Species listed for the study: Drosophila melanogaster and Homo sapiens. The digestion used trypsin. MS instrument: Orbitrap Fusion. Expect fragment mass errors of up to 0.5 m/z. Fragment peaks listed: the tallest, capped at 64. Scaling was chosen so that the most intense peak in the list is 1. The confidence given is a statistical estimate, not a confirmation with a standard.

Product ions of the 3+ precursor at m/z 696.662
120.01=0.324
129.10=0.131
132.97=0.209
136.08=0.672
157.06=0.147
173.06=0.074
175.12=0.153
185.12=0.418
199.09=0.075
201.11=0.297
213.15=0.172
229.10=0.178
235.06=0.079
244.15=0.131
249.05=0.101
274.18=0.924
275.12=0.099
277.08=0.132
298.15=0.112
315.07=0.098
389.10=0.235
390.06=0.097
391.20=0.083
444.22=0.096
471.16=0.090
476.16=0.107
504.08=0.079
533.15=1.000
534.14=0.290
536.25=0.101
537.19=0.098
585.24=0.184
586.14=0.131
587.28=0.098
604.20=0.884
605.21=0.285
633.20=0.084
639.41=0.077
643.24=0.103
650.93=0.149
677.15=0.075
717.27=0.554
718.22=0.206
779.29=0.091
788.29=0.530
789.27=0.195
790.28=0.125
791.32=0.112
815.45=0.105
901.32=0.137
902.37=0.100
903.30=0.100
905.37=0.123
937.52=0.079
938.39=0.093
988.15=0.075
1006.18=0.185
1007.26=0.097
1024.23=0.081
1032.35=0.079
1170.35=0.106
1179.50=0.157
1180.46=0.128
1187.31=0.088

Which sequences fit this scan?
DLC[Carbamidomethyl]FDQSGTYLAIAGSDVR
Confidence: confident, 99%
Could also be: n/a

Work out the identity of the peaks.
* 175.12 = y1
* 274.18 = y2
* 476.16 = y4
* 533.15 = y5
* 604.20 = y6
* 717.27 = y7
* 788.29 = y8
* 901.32 = y9
* 229.10 = b2
* 536.25 = b4
* 779.29 = b6
* 1024.23 = b9
* 1187.31 = b10
* 157.06 = y1-H2O
* 633.20 = b5-H2O
* 585.24 = b10-H2O++
* 677.15 = b12-H2O++
* 201.11 = a2
* 389.10 = y3 or b3
* 650.93 = b11++ or b5
* 120.01 = immonium F
* 136.08 = immonium Y
* 534.14 = y5 M+1
* 605.21 = y6 M+1
* 718.22 = y7 M+1
* 789.27 = y8 M+1
* 902.37 = y9 M+1